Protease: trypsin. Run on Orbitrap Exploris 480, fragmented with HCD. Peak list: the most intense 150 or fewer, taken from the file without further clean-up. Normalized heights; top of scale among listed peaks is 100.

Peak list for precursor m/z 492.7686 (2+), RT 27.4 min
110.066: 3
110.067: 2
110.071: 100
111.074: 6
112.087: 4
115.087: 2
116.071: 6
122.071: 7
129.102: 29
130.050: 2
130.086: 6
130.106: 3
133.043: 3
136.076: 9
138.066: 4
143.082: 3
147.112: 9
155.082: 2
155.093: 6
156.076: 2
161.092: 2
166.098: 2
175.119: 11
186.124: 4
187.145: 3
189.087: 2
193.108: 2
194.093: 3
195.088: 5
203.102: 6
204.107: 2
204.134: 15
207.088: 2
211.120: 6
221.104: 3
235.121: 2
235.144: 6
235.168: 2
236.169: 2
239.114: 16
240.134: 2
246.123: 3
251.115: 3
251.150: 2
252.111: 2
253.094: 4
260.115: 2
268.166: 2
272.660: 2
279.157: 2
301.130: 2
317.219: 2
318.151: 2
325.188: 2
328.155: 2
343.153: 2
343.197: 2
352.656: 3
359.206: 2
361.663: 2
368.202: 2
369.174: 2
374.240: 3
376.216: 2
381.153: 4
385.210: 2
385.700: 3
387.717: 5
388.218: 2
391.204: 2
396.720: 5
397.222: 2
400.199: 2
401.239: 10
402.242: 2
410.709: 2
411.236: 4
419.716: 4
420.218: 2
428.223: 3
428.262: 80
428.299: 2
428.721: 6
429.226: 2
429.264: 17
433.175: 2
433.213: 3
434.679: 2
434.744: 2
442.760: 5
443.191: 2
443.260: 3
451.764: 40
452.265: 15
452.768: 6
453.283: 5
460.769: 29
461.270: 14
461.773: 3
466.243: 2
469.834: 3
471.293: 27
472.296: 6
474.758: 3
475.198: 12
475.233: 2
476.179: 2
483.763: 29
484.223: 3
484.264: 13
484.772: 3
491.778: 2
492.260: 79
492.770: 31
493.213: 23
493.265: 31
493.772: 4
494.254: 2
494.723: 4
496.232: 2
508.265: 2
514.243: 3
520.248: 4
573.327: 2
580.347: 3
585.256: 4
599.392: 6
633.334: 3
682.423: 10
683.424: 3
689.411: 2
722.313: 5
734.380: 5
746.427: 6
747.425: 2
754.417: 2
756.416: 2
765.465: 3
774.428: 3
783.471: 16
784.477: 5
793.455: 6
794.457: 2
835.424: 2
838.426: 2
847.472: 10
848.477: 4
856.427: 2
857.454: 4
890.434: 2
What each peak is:
- y1+, 147.112
- y2+, 204.134
- y3+, 317.219
- y4+, 374.240
- y5+, 471.293
- y6+, 599.392
- y7+, 746.427
- y8+, 847.472
- b2+, 239.114
- b4+, 514.243
- b7++, 391.204
- b8+, 838.426
- b8++, 419.716
- y1-H2O+, 129.102
- y1-NH3+, 130.086
- y2-H2O+, 186.124
- y7-CH4SO+, 682.423
- y8-CH4SO+, 783.471
- b2-H2O+, 221.104
- b4-H2O+, 496.232
- b8-CH4SO+, 774.428
- b8-H2O++, 410.709
- a2+, 211.120
- precursor-CH4SO++, 460.769
- precursor-H2O++, 483.763
- precursor++, 492.770
- internal PGL, 268.166
- internal PGLG, 325.188
- immonium H, 110.071
- immonium H isotope, 111.074
- y1-H2O+ isotope, 130.106
- b8++ isotope, 420.218
- precursor-CH4SO++ isotope, 461.270
- precursor-CH4SO++ 2nd isotope, 461.773
- y5+ isotope, 472.296
- precursor-H2O++ isotope, 484.264
- y7-CH4SO+ isotope, 683.424
- y7+ isotope, 747.425
- y8-CH4SO+ isotope, 784.477
- y8+ isotope, 848.477
Best candidate: HTM[+15.9949]KPGLGK
P(correct): 99%
Other contenders: none found
Mods: oxidation on M3; Elemental formula: C42H73N13O12S; Matched intensity: 42%; Bond coverage: 8 of 8; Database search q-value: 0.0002; Neutral mass: 983.523 Da; Cleavage: one end was not made by the enzyme; Residues the ladder does not order: none